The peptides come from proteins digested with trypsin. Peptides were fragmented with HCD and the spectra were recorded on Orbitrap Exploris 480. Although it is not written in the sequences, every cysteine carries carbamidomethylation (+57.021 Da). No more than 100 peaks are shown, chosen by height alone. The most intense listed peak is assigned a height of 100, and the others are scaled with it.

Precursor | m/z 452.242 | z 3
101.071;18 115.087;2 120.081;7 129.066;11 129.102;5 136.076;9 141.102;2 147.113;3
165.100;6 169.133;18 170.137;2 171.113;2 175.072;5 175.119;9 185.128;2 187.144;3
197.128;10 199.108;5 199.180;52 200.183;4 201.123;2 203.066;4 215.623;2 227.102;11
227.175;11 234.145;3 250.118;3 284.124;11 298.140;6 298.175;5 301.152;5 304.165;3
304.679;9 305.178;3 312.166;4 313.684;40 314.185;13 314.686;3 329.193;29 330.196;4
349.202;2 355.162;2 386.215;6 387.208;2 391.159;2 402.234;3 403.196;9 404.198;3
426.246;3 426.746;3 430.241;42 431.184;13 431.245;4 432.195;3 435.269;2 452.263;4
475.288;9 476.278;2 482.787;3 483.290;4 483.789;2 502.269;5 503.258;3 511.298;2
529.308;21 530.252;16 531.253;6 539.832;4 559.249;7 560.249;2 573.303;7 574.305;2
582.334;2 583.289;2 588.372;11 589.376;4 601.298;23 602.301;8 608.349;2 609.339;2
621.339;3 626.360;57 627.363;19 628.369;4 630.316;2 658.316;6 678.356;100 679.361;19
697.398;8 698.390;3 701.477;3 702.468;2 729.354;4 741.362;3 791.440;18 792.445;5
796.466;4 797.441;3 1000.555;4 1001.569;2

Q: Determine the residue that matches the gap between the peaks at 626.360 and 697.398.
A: Observed 71.038, residue mass 71.037, matched to alanine (A).

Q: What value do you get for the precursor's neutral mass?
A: Neutral mass: 1353.704 Da; formula: (m/z − 1.00728) × 3.

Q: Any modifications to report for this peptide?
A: No, none.

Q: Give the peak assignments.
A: y1 +R at 175.119 | y3 +PG at 329.193 | y3++ at 165.100 | y4 +T at 430.241 | y4++ at 215.623 | y5 +V at 529.308 | y6 +P at 626.360 | y6++ at 313.684 | y7 +A at 697.398 | y7++ at 349.202 | y8 +V at 796.466 | y10 +GF at 1000.555 | b2 +GA at 129.066 | b4 +PE at 355.162 | b6 +GF at 559.249 | b7 +V at 658.316 | b8 +A at 729.354 | y3-NH3 at 312.166 | y5-H2O at 511.298 | y6-H2O at 608.349 | y6-NH3 at 609.339 | y6-H2O++ at 304.679 | a2 at 101.071 | a6 at 531.253 | internal-PEG at 284.124 | internal-APE at 298.140 | internal-PVT at 298.175 | internal-GFV at 304.165 | internal-PEGFVA at 601.298 | immonium F at 120.081 | y6-H2O++ isotope at 305.178 | y6++ isotope at 314.185 | y6++ 2nd isotope at 314.686 | y3 isotope at 330.196 | y4 isotope at 431.245 | b6 isotope at 560.249 | internal-PEGFVA isotope at 602.301 | y6 isotope at 627.363 | y6 2nd isotope at 628.369

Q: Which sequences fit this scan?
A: GAPEGFVAPVTPGR - 0.99